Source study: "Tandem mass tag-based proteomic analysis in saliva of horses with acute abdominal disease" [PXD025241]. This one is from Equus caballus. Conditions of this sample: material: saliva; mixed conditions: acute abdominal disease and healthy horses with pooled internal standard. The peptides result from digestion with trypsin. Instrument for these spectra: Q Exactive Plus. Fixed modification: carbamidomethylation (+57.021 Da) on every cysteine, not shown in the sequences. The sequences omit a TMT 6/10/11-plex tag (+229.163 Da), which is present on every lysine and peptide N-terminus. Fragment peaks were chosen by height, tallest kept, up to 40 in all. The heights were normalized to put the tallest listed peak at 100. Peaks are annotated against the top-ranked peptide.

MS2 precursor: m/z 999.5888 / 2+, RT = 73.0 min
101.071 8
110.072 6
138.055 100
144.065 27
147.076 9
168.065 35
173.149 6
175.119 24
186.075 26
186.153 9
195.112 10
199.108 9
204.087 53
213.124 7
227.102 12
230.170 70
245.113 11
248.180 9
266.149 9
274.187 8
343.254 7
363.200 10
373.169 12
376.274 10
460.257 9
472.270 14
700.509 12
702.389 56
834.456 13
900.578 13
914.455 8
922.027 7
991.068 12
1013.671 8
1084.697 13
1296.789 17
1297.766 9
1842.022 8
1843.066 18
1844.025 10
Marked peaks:
- 230.170: tag ion
- 702.389: y7
- 175.119: y1
- 1296.789: b8
- 900.578: b4
- 1084.697: b6
- 991.068: precursor-17^2
- 700.509: b2
- 914.455: y9
- 1013.671: b5
- 101.071: imm(Q)
- 343.254: b1
Putative IDs:
- LKAELAPDGQGATLR, probability 0.99
Elemental formula: C82[13C]8H154N22[15N]2O26 | Calculated monoisotopic mass: 1997.1675 Da | Intensity explained: 35% | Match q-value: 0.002 | Precursor neutral mass: 1997.163 Da